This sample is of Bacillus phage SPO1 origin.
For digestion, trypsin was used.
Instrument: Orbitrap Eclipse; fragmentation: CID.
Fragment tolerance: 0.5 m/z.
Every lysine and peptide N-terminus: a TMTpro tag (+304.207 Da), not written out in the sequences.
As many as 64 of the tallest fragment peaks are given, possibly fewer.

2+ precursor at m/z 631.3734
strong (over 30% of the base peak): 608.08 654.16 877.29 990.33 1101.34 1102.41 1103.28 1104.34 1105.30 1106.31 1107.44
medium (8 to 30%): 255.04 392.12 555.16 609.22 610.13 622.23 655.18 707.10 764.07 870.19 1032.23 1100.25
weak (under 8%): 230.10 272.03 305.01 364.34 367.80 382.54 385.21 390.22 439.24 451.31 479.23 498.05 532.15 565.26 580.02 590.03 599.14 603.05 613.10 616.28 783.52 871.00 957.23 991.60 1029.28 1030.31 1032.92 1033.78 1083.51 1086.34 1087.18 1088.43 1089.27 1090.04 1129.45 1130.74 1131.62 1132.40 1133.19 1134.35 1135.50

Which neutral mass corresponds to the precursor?
The m/z less the proton mass (1.00728), all multiplied by 2, is 1260.732 Da.

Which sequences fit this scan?
SSEVGLLPR, near certain, 99%

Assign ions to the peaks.
y2-NH3 255.04; y2 272.03; y3 385.21; b1 392.12; b2 479.23; y4 498.05; y5 555.16; a3 580.02; b3-H2O 590.03; b3 608.08; b3 iso1 609.22; precursor-H2O++ 622.23; y6 654.16; y6 iso1 655.18; b4 707.10; b5 764.07; y8 870.19; y8 iso1 871.00; b6 877.29; b7 990.33

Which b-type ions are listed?
b1, b2, b3, b4, b5, b6 and b7.

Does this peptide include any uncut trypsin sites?
No, none.